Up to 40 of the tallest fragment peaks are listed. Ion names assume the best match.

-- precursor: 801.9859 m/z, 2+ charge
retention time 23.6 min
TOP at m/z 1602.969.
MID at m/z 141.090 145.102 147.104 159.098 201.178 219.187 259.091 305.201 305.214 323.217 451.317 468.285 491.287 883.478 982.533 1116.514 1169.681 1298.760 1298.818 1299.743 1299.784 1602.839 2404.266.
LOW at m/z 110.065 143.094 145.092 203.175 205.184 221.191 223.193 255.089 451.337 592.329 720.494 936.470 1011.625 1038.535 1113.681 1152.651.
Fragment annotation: 451.317 [y1] | 720.494 [y4] | 1011.625 [y6] | 491.287 [b1] | 592.329 [b2] | 883.478 [b4] | 982.533 [b5] | 1152.651 [b7] | 305.214 [whole tag]
Sequence: [iTRAQ8plex]-WTYQVGLK[iTRAQ8plex] [0.90]
Calculated mass: 1601.9391 Da; Intensity explained: 15%

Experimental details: The biological material was derived from Arachis hypogaea. Sample details: run type: fraction series; material: shell; extract: high-pH reversed-phase peptide fraction; itraq channels: mixed treatment conditions. Enzyme: trypsin. The peptides were measured on TripleTOF 5600.